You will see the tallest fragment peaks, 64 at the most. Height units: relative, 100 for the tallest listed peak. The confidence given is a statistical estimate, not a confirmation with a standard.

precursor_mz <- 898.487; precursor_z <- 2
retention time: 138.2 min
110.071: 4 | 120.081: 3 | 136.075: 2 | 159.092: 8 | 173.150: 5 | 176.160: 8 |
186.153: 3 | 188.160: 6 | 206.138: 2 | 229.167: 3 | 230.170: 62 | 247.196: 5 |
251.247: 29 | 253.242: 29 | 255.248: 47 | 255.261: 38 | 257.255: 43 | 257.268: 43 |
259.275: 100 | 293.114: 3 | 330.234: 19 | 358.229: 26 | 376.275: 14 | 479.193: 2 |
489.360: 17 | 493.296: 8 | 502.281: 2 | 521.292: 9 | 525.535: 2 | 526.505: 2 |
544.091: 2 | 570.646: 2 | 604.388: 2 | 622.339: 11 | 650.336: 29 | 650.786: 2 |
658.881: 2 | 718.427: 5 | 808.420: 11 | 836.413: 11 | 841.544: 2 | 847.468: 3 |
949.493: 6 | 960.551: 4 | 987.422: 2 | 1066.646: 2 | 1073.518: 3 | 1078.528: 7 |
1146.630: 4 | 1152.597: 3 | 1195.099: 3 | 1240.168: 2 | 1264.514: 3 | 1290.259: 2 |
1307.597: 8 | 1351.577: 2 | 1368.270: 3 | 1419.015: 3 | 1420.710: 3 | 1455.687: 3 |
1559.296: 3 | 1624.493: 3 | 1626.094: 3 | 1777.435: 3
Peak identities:
376.28 → y1 +K(tmt)
489.36 → y2 +L
604.39 → y3 +D
718.43 → y4 +N
847.47 → y5 +E
960.55 → y6 +L
1146.63 → y7 +W
358.23 → b1 +(tmt)-Q
521.29 → b2 +Y
650.34 → b3 +E
836.41 → b4 +W
949.49 → b5 +L
1078.53 → b6 +E
1307.60 → b8 +ND
1420.71 → b9 +L
330.23 → a1
493.30 → a2
622.34 → a3
808.42 → a4
479.19 → internal YEW
136.08 → Y immonium
159.09 → W immonium
230.17 → tag ion
Proposed peptide: (tmt)-QYEWLENDLK(tmt)
Confidence: 0.99
Other candidates: none close
Molecular formula: C77[13C]8H128N16[15N]2O24 | Theoretical neutral mass: 1794.9558 Da | Bonds covered: 9 of 9 | Neutral mass: 1794.959 Da | Residues whose order the peaks leave open: none

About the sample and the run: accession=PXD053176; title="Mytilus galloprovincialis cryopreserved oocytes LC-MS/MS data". This sample is of Mytilus galloprovincialis origin. Sample details: material: oocytes; multiplexed conditions: seawater control, DMSO 1.5 M, ethylene glycol 1.5 M, each cryoprotectant with flash freezing or monitored slow freezing; fraction: 4. The proteins were cleaved with trypsin. Run on LTQ Orbitrap Elite.